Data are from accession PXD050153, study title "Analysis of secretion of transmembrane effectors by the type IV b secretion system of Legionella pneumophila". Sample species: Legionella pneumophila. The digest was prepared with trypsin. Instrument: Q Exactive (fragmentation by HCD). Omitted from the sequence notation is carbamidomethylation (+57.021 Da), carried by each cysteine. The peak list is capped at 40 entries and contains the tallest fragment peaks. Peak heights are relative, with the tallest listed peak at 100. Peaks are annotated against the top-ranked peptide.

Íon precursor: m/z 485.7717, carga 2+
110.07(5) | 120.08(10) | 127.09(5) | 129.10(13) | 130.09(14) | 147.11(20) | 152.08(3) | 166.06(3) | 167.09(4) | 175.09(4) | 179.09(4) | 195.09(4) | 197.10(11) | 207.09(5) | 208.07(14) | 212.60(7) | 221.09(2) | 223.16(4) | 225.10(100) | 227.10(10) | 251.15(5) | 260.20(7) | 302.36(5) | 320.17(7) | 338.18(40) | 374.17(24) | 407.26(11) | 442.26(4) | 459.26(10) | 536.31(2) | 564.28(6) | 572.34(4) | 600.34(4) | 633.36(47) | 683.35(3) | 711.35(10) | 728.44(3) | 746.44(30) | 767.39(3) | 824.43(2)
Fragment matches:
b2: 225.10
y5: 633.36
b3: 338.18
y6: 746.44
int PEF: 374.17
y1: 147.11
y1-NH3: 130.09
y1-H2O: 129.10
a2: 197.10
y3: 407.26
b6: 711.35
imm(F): 120.08
int PE: 227.10
b3-H2O: 320.17
y2: 260.20
b5: 564.28
imm(H): 110.07
b2-H2O: 207.09
int HL: 251.15
y7++: 442.26
int HL-CO: 223.16
a6: 683.35
y6-H2O: 728.44
y4: 536.31
b7: 824.43
Suggested sequence: SHLPEFIK (prob. 99%)
Modified residues: none
Theoretical neutral mass: 969.5284 Da
Mass error: +0.5 ppm
Bond coverage: 7 of 7
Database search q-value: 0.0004